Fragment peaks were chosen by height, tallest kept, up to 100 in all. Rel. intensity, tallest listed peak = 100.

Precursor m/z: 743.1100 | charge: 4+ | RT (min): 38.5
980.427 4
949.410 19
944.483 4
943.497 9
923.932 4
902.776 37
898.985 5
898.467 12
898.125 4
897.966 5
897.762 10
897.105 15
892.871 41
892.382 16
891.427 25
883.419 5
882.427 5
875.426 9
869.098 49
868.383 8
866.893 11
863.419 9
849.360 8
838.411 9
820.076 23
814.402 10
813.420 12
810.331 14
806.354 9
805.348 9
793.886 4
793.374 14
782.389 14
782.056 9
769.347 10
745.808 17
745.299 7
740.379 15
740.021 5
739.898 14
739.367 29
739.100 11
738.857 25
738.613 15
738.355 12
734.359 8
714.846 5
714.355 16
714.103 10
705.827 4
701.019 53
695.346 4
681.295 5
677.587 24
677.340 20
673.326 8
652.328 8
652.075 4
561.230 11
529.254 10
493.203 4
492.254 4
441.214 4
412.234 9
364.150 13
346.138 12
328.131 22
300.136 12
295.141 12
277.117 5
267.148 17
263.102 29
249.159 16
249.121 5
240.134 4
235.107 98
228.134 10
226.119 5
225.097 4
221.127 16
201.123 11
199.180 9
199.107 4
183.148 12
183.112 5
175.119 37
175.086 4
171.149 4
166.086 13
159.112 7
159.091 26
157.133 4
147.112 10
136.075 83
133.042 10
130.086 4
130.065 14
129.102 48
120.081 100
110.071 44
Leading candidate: DFTFNKDGFRDFPAMVQELHQGGRR with an M+1 precursor
ID confidence: 50%
Close rivals: DFTFNKDGFRDFPAMVQ[+0.9840]ELHQGGRR - 20%; DFTFN[+0.9840]KDGFRDFPAMVQELHQGGRR - 15%
Protein match: Lysosomal alpha-glucosidase (GAA, P10253) | Protein's organism: Homo sapiens | Neutral mass: 2968.411 Da (M+1 peak)
Fragment annotation, taking the likeliest candidate: 175.119 = y_1 | 130.086 = y_3^3 | 412.234 = y_7^2 | 813.420 = y_14^2 | 701.019 = y_18^3 | 739.367 = y_19^3 | 782.056 = y_20^3 | 820.076 = y_21^3 | 869.098 = y_22^3 | 652.075 = y_22^4 | 902.776 = y_23^3 | 677.340 = y_23^4 | 714.103 = y_24^4 | 263.102 = b_2 | 364.150 = b_3 | 868.383 = b_7 | 346.138 = b_3-18 | 493.203 = b_4-18 | 235.107 = a_2 | 738.355 = prec-18^4 | 738.613 = prec-17^4 | 300.136 = int(PAM) | 110.071 = imm(H) | 120.081 = imm(F) | 652.328 = y_22^4 iso1 | 677.587 = y_23^4 iso1 | 714.355 = y_24^4 iso1 | 738.857 = prec-17^4 iso1 | 782.389 = y_20^3 iso1

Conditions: The origin of the sample is Homo sapiens. The sample: material: urine; clinical group: healthy; extract: protein fraction (ultrafiltration retentate, digested); fraction: fraction 7-9; method: LC-MS/MS, Q Exactive. The fragments were produced by HCD.